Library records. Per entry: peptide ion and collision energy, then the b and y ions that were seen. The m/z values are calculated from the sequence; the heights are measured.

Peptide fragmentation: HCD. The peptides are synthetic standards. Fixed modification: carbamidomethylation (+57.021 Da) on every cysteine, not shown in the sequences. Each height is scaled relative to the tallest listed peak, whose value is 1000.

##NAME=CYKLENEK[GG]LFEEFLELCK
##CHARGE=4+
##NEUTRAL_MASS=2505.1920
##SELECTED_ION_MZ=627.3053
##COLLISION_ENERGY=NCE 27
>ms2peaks
1. 147.113  50 y1
2. 307.143  210 y2
3. 324.101  70 b2
4. 331.681  160 y5^2
5. 405.215  120 y6^2
6. 420.228  400 y3
7. 452.196  50 b3
8. 469.208  70 b7^2
9. 480.571  30 b10^3
10. 523.585  70 b11^3
11. 549.270  1000 y4
12. 565.280  150 b4
13. 566.599  130 b12^3
14. 590.277  70 b8^2
15. 615.622  30 b13^3
16. 646.819  90 b9^2
17. 662.354  870 y5
18. 694.323  120 b5
19. 720.353  110 b10^2
20. 784.874  190 b11^2
21. 808.366  50 b6
22. 809.423  390 y6
23. 849.396  410 b12^2
24. 922.930  310 b13^2
25. 937.408  110 b7
26. 938.465  220 y7
27. 979.472  60 b14^2
28. 1043.993  30 b15^2
29. 1067.508  60 y8
30. 1179.546  30 b8
31. 1214.576  30 y9
32. 1292.630  30 b9

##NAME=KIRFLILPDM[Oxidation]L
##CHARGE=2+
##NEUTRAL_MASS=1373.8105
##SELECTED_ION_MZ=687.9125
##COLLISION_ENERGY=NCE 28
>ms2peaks
1. 279.137  200 y2
2. 394.164  50 y3
3. 398.287  30 b3
4. 442.808  50 b7^2
5. 491.217  910 y4
6. 491.334  30 b8^2
7. 545.356  10 b4
8. 548.847  140 b9^2
9. 604.301  240 y5
10. 622.365  220 b10^2
11. 658.440  60 b5
12. 771.524  300 b6
13. 884.608  1000 b7
14. 1096.688  120 b9
15. 1133.639  20 y9

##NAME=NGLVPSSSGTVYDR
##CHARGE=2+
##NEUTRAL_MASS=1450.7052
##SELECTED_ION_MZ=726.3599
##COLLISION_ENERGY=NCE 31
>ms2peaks
1. 172.072  120 b2
2. 175.119  60 y1
3. 285.156  670 b3
4. 384.224  70 b4
5. 534.751  110 y10^2
6. 584.286  20 y11^2
7. 710.347  20 y6
8. 797.379  20 y7
9. 884.411  30 y8
10. 971.443  50 y9
11. 1068.496  1000 y10
12. 1167.564  110 y11

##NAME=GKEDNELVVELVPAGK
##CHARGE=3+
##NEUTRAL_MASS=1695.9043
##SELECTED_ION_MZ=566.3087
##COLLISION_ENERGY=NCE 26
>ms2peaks
1. 147.113  20 y1
2. 186.124  80 b2
3. 204.134  60 y2
4. 275.171  10 y3
5. 337.143  30 b6^2
6. 372.224  1000 y4
7. 393.685  100 b7^2
8. 406.747  160 y8^2
9. 430.193  10 b4
10. 443.219  90 b8^2
11. 471.293  390 y5
12. 492.753  40 b9^2
13. 544.236  20 b5
14. 557.275  70 b10^2
15. 584.377  590 y6
16. 613.817  30 b11^2
17. 673.279  300 b6
18. 713.419  780 y7
19. 786.363  530 b7
20. 812.488  650 y8
21. 885.431  720 b8
22. 911.556  140 y9
23. 984.500  130 b9
24. 1113.542  130 b10
25. 1226.626  40 b11

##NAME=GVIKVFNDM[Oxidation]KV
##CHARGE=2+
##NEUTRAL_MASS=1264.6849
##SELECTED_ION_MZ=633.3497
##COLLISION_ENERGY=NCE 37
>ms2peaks
1. 118.086  60 y1
2. 157.097  690 b2
3. 246.181  1000 y2
4. 270.181  430 b3
5. 393.217  650 y3
6. 398.276  160 b4
7. 497.345  860 b5
8. 508.244  170 y4
9. 622.286  290 y5
10. 644.413  260 b6
11. 758.456  140 b7
12. 769.355  580 y6
13. 868.423  430 y7
14. 873.483  340 b8
15. 996.518  350 y8

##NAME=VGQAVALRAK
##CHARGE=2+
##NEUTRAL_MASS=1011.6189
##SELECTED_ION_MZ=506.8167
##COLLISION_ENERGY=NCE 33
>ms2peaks
1. 147.113  60 y1
2. 157.097  110 b2
3. 218.150  40 y2
4. 279.690  30 y5^2
5. 285.156  430 b3
6. 329.224  30 y6^2
7. 356.193  290 b4
8. 364.742  40 y7^2
9. 374.251  120 y3
10. 428.772  110 y8^2
11. 455.261  30 b5
12. 457.283  370 y9^2
13. 487.335  220 y4
14. 558.372  950 y5
15. 657.441  850 y6
16. 728.478  1000 y7
17. 795.484  30 b8
18. 856.536  100 y8
19. 866.521  20 b9
20. 913.558  360 y9

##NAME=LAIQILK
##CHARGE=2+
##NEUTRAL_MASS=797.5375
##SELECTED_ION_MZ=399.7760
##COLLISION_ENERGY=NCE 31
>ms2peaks
1. 147.113  430 y1
2. 185.128  674 b2
3. 260.197  558 y2
4. 298.213  70 b3
5. 307.715  35 y5^2
6. 373.281  523 y3
7. 426.271  535 b4
8. 501.340  372 y4
9. 539.355  70 b5
10. 614.424  884 y5
11. 685.461  1000 y6

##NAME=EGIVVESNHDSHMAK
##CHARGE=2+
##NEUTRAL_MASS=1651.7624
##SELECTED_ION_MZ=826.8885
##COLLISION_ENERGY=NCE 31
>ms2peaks
1. 147.113  130 y1
2. 187.071  440 b2
3. 218.150  260 y2
4. 300.155  1000 b3
5. 349.190  250 y3
6. 399.224  470 b4
7. 470.209  50 y8^2
8. 486.249  160 y4
9. 498.292  100 b5
10. 513.725  80 y9^2
11. 573.281  320 y5
12. 578.246  170 y10^2
13. 627.335  40 b6
14. 627.780  340 y11^2
15. 652.797  190 b12^2
16. 677.314  420 y12^2
17. 688.308  190 y6
18. 718.317  80 b13^2
19. 733.856  100 y13^2
20. 753.836  110 b14^2
21. 762.367  90 y14^2
22. 825.367  220 y7
23. 939.410  180 y8
24. 965.469  40 b9
25. 1026.442  660 y9
26. 1080.496  130 b10
27. 1155.485  860 y10
28. 1167.528  80 b11
29. 1254.553  910 y11
30. 1304.587  70 b12
31. 1353.622  340 y12
32. 1435.627  60 b13

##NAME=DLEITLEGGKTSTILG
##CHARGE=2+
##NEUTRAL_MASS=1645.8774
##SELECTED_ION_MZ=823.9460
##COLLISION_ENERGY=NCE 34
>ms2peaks
1. 189.123  370 y2
2. 229.118  750 b2
3. 302.207  20 y3
4. 358.161  1000 b3
5. 471.245  170 b4
6. 572.293  200 b5
7. 645.369  140 y13^2
8. 673.346  30 b13^2
9. 685.377  60 b6
10. 776.451  30 y8
11. 814.419  70 b7
12. 833.473  120 y9
13. 871.441  30 b8
14. 928.462  30 b9
15. 962.515  90 y10
16. 1075.599  50 y11
17. 1157.605  50 b11
18. 1176.647  90 y12
19. 1345.685  50 b13

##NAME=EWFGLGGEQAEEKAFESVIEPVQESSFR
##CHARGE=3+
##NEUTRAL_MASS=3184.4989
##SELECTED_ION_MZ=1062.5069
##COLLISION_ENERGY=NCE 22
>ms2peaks
1. 175.119  10 y1
2. 316.129  80 b2
3. 409.219  40 y3
4. 463.198  40 b3
5. 475.241  160 y8^2
6. 496.251  40 y4
7. 520.219  40 b4
8. 539.762  60 y9^2
9. 596.304  50 y10^2
10. 625.294  50 y5
11. 633.303  100 b5
12. 645.838  10 y11^2
13. 689.354  10 y12^2
14. 690.325  30 b6
15. 747.346  30 b7
16. 753.353  60 y6
17. 766.854  60 b14^2
18. 827.410  30 y14^2
19. 840.389  80 b15^2
20. 852.421  20 y7
21. 876.389  30 b8
22. 904.910  200 b16^2
23. 926.976  30 y16^2
24. 948.426  230 b17^2
25. 949.474  1000 y8
26. 991.497  30 y17^2
27. 997.960  290 b18^2
28. 1004.447  30 b9
29. 1054.502  290 b19^2
30. 1056.018  30 y18^2
31. 1075.484  40 b10
32. 1078.516  600 y9
33. 1091.537  10 y19^2
34. 1119.023  420 b20^2
35. 1155.566  30 y20^2
36. 1191.600  860 y10
37. 1204.527  30 b11
38. 1220.087  10 y21^2
39. 1248.598  80 y22^2
40. 1277.109  300 y23^2
41. 1281.113  10 b23^2
42. 1290.669  70 y11
43. 1362.162  150 y25^2
44. 1377.701  110 y12
45. 1506.743  60 y13
46. 1532.702  30 b14
47. 1679.770  10 b15
48. 1724.849  10 y15
49. 1994.913  10 b18

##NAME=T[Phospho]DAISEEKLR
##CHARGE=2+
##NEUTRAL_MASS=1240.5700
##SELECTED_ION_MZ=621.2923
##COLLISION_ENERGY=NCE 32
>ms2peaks
1. 175.119  90 y1
2. 288.203  50 y2
3. 297.048  20 b2
4. 368.085  50 b3
5. 381.211  80 y6^2
6. 416.298  70 y3
7. 437.753  160 y7^2
8. 473.272  200 y8^2
9. 530.785  80 y9^2
10. 545.341  120 y4
11. 674.383  160 y5
12. 761.415  1000 y6
13. 874.499  720 y7
14. 945.536  120 y8
15. 1060.563  100 y9

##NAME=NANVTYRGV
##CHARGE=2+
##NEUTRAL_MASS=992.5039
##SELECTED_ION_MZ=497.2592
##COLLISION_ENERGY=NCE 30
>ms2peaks
1. 118.086  80 y1
2. 186.087  150 b2
3. 300.130  150 b3
4. 331.209  40 y3
5. 399.199  80 b4
6. 494.272  250 y4
7. 595.320  1000 y5
8. 694.388  270 y6
9. 808.431  150 y7
10. 819.411  50 b7